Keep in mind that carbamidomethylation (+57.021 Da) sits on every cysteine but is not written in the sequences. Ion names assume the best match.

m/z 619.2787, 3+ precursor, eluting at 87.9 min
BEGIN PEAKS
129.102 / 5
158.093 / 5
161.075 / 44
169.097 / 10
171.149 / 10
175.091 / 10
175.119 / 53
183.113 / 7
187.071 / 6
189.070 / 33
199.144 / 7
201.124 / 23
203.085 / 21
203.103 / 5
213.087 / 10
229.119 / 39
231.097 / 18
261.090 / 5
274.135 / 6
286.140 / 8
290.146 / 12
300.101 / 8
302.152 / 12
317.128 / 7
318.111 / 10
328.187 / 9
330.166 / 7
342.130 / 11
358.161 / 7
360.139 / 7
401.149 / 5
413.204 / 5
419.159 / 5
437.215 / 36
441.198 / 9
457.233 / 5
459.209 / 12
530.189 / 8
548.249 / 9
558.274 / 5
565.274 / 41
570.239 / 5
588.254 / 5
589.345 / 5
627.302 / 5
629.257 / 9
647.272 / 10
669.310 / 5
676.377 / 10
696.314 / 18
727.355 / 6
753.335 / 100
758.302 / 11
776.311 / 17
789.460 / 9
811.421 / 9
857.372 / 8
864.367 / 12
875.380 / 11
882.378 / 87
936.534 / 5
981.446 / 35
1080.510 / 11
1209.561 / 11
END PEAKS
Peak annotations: 175.119 = y(1) +R, 290.146 = y(2) +D, 437.215 = y(3) +F, 565.274 = y(4) +Q, 696.314 = y(5) +M, 753.335 = y(6) +G, 882.378 = y(7) +E, 981.446 = y(8) +V, 1080.510 = y(9) +V, 1209.561 = y(10) +E, 189.070 = b(2) +GM, 318.111 = b(3) +E, 419.159 = b(4) +T, 647.272 = b(6) +EV, 776.311 = b(7) +E, 875.380 = b(8) +V, 158.093 = y(1)-NH3, 548.249 = y(4)-NH3, 274.135 = y(4)-H2O²⁺, 864.367 = y(7)-H2O, 300.101 = b(3)-H2O, 401.149 = b(4)-H2O, 530.189 = b(5)-H2O, 629.257 = b(6)-H2O, 758.302 = b(7)-H2O, 857.372 = b(8)-H2O, 161.075 = a(2), 171.149 = VV-CO internal, 187.071 = EG internal, 199.144 = VV internal, 201.124 = EV-CO internal, 203.103 = ET-CO internal, 213.087 = ET-H2O internal, 229.119 = EV internal, 231.097 = ET internal, 261.090 = ME internal, 286.140 = VEG internal, 317.128 = GMQ internal, 328.187 = VEV internal, 330.166 = TEV internal, 342.130 = ETE-H2O internal, 358.161 = EVE internal, 360.139 = ETE internal, 457.233 = EVEV internal, 459.209 = ETEV internal
Likeliest peptide: GMETEVEVVEGMQFDR, 99%
Modifications: none | Elemental formula: C77H122N20O29S2 | Explained intensity: 85% | Backbone bonds with an ion: 13 of 15 | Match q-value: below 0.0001 | Protein: Chaperonin GroEL (groEL1, A1B877) | Taxon: Paracoccus denitrificans | Measured neutral mass: 1854.814 Da

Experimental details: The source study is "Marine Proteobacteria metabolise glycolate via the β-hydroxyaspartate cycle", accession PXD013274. Sample organism: Paracoccus denitrificans PD1222. Sample details: strain: PD1222; material: cells; time: mid-exponential phase; extract: SDS lysate, tryptic peptides (SP3). Protein digestion was performed with trypsin. Acquired on Q Exactive.